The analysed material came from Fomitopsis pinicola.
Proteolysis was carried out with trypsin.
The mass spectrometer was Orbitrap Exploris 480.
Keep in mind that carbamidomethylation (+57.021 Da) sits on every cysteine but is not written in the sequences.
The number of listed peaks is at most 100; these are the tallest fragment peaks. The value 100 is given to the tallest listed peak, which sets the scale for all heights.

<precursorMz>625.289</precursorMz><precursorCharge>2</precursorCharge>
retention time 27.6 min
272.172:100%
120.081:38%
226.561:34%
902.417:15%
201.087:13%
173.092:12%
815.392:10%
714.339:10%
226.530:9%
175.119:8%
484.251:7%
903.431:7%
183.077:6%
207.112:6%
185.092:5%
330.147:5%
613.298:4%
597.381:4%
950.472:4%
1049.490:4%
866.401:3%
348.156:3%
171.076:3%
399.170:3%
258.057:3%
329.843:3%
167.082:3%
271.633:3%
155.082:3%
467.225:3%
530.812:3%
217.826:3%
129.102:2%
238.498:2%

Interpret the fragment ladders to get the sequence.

The precursor ion (m/z 625.289, charge 2+) has a neutral mass of 1248.563 Da.

y ions read from the C-terminal end; the starting point is water plus a proton (19.018):
y1 175.119: +156.101 = R
y2 272.172: +97.053 = P
y4 484.251: +212.079 = possibly D + P (order not shown)
y5 613.298: +129.047 = E
y6 714.339: +101.041 = T
y7 815.392: +101.053 = T
y8 902.417: +87.025 = S
y9 1049.490: +147.073 = F
Final y -> MH+: 200.08 = possibly A + E (order not shown)

The b ladder begins at 1.007 (a proton) and is read from the N-terminus:
b2 201.087: +200.080 = possibly A + E (order not shown)
b3 348.156: +147.069 = F

Partial sequence: {200.080}FSTTE{212.079}PR.

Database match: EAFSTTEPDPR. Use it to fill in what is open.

EA weighs 200.080, for the gap of 200.080.
PD weighs 212.080, for the gap of 212.079.
Its calculated mass is 1248.562 Da, and the precursor gives 1248.563.

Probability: 0.99
Ion assignments: {"120.081": "imm. F", "173.092": "a2+", "175.119": "y1+", "183.077": "b2-H2O+", "201.087": "b2+", "272.172": "y2+", "330.147": "b3-H2O+", "348.156": "b3+", "467.225": "y4-NH3+", "484.251": "y4+", "613.298": "y5+", "714.339": "y6+", "815.392": "y7+", "902.417": "y8+", "1049.490": "y9+"}